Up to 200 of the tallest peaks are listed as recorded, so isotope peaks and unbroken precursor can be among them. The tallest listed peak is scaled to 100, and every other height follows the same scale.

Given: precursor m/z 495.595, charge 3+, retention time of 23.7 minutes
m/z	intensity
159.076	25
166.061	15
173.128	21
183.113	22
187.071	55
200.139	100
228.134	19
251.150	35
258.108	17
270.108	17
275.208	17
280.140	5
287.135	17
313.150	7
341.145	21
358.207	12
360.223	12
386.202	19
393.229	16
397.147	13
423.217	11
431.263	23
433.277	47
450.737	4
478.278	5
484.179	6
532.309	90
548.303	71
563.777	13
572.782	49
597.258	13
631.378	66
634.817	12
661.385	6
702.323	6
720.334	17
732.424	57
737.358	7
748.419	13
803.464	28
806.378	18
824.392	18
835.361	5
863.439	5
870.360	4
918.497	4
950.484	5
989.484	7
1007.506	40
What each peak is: 275.208 is y2; 433.277 is y4; 548.303 is y5; 661.385 is y6; 748.419 is y7; 863.439 is y8; 950.484 is y9; 1007.506 is y10; 572.782 is y11^2; 228.134 is b2; 478.278 is b4; 737.358 is b7; 824.392 is b8; 423.217 is y8-H2O^2; 989.484 is y10-H2O; 563.777 is y11-H2O^2; 720.334 is b7-NH3; 806.378 is b8-H2O; 200.139 is a2; 159.076 is int. SA; 251.150 is int. IH; 397.147 is int. HGSD
Proposed peptides:
- NIIHGSDSLDSAKK | confident, 99%
Elemental formula: C62H105N19O23; Calculated mass: 1483.7631 Da; Matched intensity: 48%; Backbone bonds with an ion: 10 of 13; From protein: Nucleoside diphosphate kinase (nme1, B5DGC6); Position in protein: 115-128; Stretches of unproven order: N1-I2, S11-A12
Looks chimeric with: ADATVTANVK [z=2] - 187.071 is b2; 258.108 is b3; 360.223 is y3; 431.263 is y4; 532.309 is y5; 631.378 is y6; 732.424 is y7; 803.464 is y8

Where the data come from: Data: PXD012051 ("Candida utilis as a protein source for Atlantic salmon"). The sample was taken from Salmo salar. Experimental condition: material: blood plasma. The peptides come from proteins digested with trypsin. The peptides were measured on Q Exactive.